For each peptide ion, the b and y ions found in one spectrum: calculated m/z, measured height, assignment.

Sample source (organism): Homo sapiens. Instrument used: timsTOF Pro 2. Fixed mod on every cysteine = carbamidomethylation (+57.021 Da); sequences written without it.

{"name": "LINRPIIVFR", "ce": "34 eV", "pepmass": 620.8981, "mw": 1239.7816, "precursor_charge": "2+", "MZ": [1066.677, 919.609, 820.540, 744.477, 707.456, 647.424, 594.372, 534.340, 497.319, 421.256, 341.218, 322.187, 227.175], "relInt": [16, 22, 41, 100, 27, 9, 8, 30, 51, 23, 24, 12, 15], "ann": ["b_9", "b_8", "b_7", "y_6", "b_6", "y_5", "b_5", "y_4", "b_4", "y_3", "b_3", "y_2", "b_2"]}

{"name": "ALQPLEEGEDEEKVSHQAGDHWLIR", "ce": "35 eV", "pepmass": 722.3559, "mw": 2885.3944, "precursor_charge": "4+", "MZ": [1468.680, 1418.729, 1319.660, 1239.088, 1232.628, 1211.543, 1182.546, 1118.025, 1095.569, 1082.500, 1053.504, 1024.993, 1024.482, 967.511, 967.473, 960.472, 960.453, 902.958, 896.474, 896.423, 839.452, 838.437, 838.430, 781.409, 773.916, 724.425, 709.868, 660.334, 616.818, 587.366, 548.288, 523.324, 484.259, 448.741, 420.230, 410.240, 401.287, 362.716, 313.187, 294.187, 288.203], "relInt": [9, 19, 64, 44, 36, 40, 79, 54, 44, 8, 56, 49, 8, 17, 37, 67, 56, 69, 48, 38, 17, 46, 46, 30, 60, 100, 43, 72, 29, 89, 46, 45, 55, 22, 9, 27, 36, 40, 80, 21, 48], "ann": ["b_13", "y_12", "y_11", "y_21²⁺", "y_10", "b_11", "y_20²⁺", "y_19²⁺", "y_9", "b_10", "y_18²⁺", "y_17²⁺", "b_19²⁺", "y_8", "b_9", "y_16²⁺", "b_17²⁺", "y_15²⁺", "y_7", "b_16²⁺", "y_6", "y_14²⁺", "b_8", "b_7", "y_13²⁺", "y_5", "y_12²⁺", "y_11²⁺", "y_10²⁺", "y_4", "y_9²⁺", "b_5", "y_8²⁺", "y_7²⁺", "y_6²⁺", "b_4", "y_3", "y_5²⁺", "b_3", "y_4²⁺", "y_2"]}

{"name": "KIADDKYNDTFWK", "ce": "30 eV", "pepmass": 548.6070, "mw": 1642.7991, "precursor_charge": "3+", "MZ": [1331.590, 1063.505, 973.441, 810.378, 758.359, 701.817, 696.335, 671.372, 666.299, 608.785, 581.308, 551.272, 543.277, 487.224, 480.261, 333.192], "relInt": [13, 13, 49, 31, 59, 66, 24, 48, 41, 14, 38, 14, 33, 66, 100, 100], "ann": ["y_10", "b_9", "y_7", "y_6", "y_12²⁺", "y_11²⁺", "y_5", "b_6", "y_10²⁺", "y_9²⁺", "y_4", "y_8²⁺", "b_5", "y_7²⁺", "y_3", "y_2"]}

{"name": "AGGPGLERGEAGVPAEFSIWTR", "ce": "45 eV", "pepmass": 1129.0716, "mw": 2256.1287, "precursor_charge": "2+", "MZ": [1462.733, 1333.690, 1151.580, 924.453, 738.389], "relInt": [15, 61, 36, 30, 100], "ann": ["y_13", "y_12", "b_13", "b_10", "b_8"]}

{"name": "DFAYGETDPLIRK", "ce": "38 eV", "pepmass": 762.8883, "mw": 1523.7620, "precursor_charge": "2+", "MZ": [1378.664, 1262.674, 1191.637, 1028.573, 971.552, 899.342, 842.509, 784.315, 741.462, 683.267, 626.435, 554.225, 529.382, 497.203, 416.298, 334.140, 303.214, 263.103], "relInt": [4, 19, 14, 40, 17, 4, 11, 4, 22, 28, 100, 12, 19, 12, 18, 64, 17, 51], "ann": ["b_12", "y_11", "y_10", "y_9", "y_8", "b_8", "y_7", "b_7", "y_6", "b_6", "y_5", "b_5", "y_4", "b_4", "y_3", "b_3", "y_2", "b_2"]}

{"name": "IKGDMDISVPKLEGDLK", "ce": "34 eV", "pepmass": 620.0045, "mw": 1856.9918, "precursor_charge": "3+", "MZ": [1085.620, 998.588, 899.520, 872.961, 860.418, 808.914, 802.467, 773.386, 713.884, 674.372, 660.302, 657.369, 592.821, 561.288, 545.275, 543.314, 450.263, 432.245, 414.235], "relInt": [31, 15, 46, 100, 54, 33, 16, 12, 53, 67, 49, 27, 84, 78, 15, 31, 58, 75, 12], "ann": ["y_10", "y_9", "y_8", "y_16²⁺", "b_8", "y_15²⁺", "y_7", "b_7", "b_13²⁺", "y_6", "b_6", "y_12²⁺", "b_11²⁺", "y_5", "b_5", "y_10²⁺", "y_8²⁺", "y_4", "b_4"]}